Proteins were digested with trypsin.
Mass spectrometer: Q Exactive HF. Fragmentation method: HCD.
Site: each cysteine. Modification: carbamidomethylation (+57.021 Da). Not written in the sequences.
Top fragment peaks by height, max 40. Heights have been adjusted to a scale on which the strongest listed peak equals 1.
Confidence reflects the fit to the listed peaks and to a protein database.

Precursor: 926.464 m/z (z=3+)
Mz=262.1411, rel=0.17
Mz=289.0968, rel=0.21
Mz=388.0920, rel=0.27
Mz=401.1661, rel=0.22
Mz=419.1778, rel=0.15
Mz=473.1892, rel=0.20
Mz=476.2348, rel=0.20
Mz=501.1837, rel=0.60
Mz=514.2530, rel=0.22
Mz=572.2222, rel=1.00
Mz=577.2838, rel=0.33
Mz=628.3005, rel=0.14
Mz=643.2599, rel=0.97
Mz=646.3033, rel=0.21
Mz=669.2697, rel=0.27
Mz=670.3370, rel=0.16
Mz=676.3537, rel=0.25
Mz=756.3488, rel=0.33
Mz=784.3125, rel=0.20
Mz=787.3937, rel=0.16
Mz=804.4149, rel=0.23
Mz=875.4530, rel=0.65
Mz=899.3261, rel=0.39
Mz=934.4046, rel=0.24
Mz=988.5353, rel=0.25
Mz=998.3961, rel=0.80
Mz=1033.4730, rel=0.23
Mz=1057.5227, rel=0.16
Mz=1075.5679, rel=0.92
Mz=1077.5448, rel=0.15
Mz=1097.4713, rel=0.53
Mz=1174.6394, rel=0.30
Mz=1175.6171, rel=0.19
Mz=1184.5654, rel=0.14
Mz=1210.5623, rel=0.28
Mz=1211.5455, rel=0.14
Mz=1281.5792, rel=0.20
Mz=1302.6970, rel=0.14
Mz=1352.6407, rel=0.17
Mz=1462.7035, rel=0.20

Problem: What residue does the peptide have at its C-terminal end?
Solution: Lysine (K)

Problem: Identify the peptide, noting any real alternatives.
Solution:
* TSETINPTDGSVICQVSLAQVTDVDK (0.99)

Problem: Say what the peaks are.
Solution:
| m/z | ion |
|---|---|
| 1075.57 | y10 |
| 875.45 | y8 |
| 577.28 | y5 |
| 1174.64 | y11 |
| 676.35 | y6 |
| 988.54 | y9 |
| 804.41 | y7 |
| 514.25 | b5-H2O |
| 401.17 | b4-H2O |
| 646.30 | b6 |
| 289.10 | int CQ |
| 476.23 | y4 |
| 262.14 | y2 |
| 787.39 | y7-NH3 |
| 1057.52 | y20-H2O²⁺ |
| 419.18 | b4 |
| 1302.70 | y12 |
| 628.30 | b6-H2O |
| 1184.57 | b12-H2O |

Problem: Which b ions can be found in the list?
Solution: b4 and b6.